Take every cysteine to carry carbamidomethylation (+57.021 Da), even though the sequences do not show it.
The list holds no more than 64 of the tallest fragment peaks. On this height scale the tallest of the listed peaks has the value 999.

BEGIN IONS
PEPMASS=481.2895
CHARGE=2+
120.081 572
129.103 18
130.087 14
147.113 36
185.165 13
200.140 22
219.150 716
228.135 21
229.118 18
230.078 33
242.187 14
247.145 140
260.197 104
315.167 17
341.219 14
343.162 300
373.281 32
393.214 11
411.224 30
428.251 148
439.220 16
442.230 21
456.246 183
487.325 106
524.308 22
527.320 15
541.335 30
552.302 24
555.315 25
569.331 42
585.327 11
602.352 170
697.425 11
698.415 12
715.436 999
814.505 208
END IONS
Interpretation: FVLDNILK
Match confidence: high, 99%
Molecular formula: C46H76N10O12
Calculated mass: 960.5644 Da
Source protein: RNA helicase (LOC113495046, A0A7E5VM76)
Taxon: Trichoplusia ni
Precursor neutral mass: 960.564 Da
Residues the ladder does not order: none
Interpreted peaks: immonium F = 120.081, y1-H2O = 129.103, y1-NH3 = 130.087, y1 = 147.113, internal NI-CO = 200.140, a2 = 219.150, internal NI = 228.135, internal LD = 229.118, internal DN = 230.078, y2-H2O = 242.187, b2 = 247.145, y2 = 260.197, internal NIL = 341.219, internal LDN = 343.162, y3 = 373.281, internal VLDN = 442.230, internal LDNI = 456.246, y4 = 487.325, y5-NH3 = 585.327, y5 = 602.352, y6-H2O = 697.425, y6-NH3 = 698.415, y6 = 715.436, y7 = 814.505

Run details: Species listed for the study: Spodoptera frugiperda and Trichoplusia ni. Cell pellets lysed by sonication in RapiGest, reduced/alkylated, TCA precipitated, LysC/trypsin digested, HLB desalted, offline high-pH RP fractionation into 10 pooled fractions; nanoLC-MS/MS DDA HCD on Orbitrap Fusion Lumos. Conditions of this sample: strain: High Five; material: cells; extract: tryptic peptides, high pH reversed-phase prefractionated; method: MaxQuant Andromeda peak list, HCD FTMS. Peptides were produced with trypsin as the protease. Multiply charged fragments may be listed at their singly charged m/z, since the data were charge-deconvoluted.